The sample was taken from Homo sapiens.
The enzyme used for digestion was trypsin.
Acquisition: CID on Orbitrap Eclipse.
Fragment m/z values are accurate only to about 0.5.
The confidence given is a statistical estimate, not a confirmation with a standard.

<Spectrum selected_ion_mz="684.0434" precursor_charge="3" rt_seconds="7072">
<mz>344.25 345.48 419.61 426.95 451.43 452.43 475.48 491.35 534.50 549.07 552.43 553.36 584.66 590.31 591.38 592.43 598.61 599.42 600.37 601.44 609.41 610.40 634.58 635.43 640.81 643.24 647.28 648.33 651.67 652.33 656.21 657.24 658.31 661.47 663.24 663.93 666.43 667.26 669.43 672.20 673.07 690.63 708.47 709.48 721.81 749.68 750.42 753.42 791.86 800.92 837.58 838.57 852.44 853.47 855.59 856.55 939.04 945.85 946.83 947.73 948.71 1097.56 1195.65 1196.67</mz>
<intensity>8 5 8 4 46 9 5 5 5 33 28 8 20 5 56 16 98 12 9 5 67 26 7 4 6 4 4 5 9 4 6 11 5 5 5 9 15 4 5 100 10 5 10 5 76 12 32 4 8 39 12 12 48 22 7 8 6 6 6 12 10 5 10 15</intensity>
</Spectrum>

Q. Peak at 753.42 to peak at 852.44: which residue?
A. Subtraction gives 99.02, which matches the residue mass of valine (V) (99.07).

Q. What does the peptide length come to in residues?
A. 13 residues in total.

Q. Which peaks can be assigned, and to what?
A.
  451.43 y1+
  452.43 y1+ iso1
  475.48 b6++
  549.07 b7++
  552.43 y2+
  553.36 y2+ iso1
  598.61 b8++
  609.41 y3+
  610.40 y3+ iso1
  672.20 b9++
  708.47 y4+
  709.48 y4+ iso1
  721.81 b10++
  753.42 b4+
  837.58 y5-H2O+
  838.57 y5-NH3+
  852.44 b5+
  853.47 b5+ iso1
  855.59 y5+
  1195.65 b8+

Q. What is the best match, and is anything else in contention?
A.
1. [+304.2071]-EDGM[+15.9949]VPFVFVGTK[+304.2071] (almost certain, 99%)

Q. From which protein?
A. RNA-binding protein FXR1 (FXR1, P51114), residues 329 to 341.

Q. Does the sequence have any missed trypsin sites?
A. No.

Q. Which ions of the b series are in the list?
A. b4, b5, b6, b7, b8, b9 and b10.